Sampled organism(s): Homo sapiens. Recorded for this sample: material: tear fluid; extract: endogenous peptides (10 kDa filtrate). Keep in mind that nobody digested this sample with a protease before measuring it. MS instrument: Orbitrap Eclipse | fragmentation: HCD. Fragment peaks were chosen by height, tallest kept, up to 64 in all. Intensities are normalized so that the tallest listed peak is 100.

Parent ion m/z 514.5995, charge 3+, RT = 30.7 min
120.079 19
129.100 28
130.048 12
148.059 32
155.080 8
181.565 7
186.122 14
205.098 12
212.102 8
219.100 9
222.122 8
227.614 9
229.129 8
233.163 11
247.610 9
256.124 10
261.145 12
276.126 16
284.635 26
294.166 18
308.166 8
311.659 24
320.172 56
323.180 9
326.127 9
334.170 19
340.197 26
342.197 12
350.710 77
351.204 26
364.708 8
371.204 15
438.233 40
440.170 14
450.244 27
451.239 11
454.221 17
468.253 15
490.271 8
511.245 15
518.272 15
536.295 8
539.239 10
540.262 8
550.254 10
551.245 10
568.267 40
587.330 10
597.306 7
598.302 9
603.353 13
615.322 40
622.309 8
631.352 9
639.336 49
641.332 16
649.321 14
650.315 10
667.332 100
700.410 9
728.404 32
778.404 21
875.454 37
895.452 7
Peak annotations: {"Imm-F": 120.08, "y(1)-H2O": 130.05, "y(1)": 148.06, "int PG": 155.08, "b(2)": 186.12, "int PGG": 212.10, "b(4)-NH3^2": 219.10, "b(4)^2": 227.61, "b(5)-NH3^2": 247.61, "b(5)^2": 256.12, "y(2)": 261.15, "b(6)-NH3^2": 276.13, "b(6)^2": 284.64, "int GMH": 326.13, "b(7)^2": 334.17, "int PGGK": 340.20, "int GGKQ": 371.20, "y(8)^2": 438.23, "b(4)": 454.22, "int PGGKQ": 468.25, "b(5)": 511.25, "b(6)-H2O": 550.25, "b(6)-NH3": 551.25, "b(6)": 568.27, "int PGGKQF": 615.32, "a(7)": 639.34, "b(13)^2": 641.33, "b(7)-H2O": 649.32, "b(7)-NH3": 650.32, "b(7)": 667.33, "y(7)": 778.40, "y(8)": 875.45}
Top candidate: KGMHGGVPGGKQFIE
Est. probability: 0.99
Formula: C68H108N20O19S
Calculated monoisotopic mass: 1540.7820 Da
Mass error: -3.5 ppm
Intensity explained: 57%
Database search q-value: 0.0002
Protein match: Extracellular glycoprotein lacritin (LACRT, Q9GZZ8)
Protein positions: 104-118
Species: Homo sapiens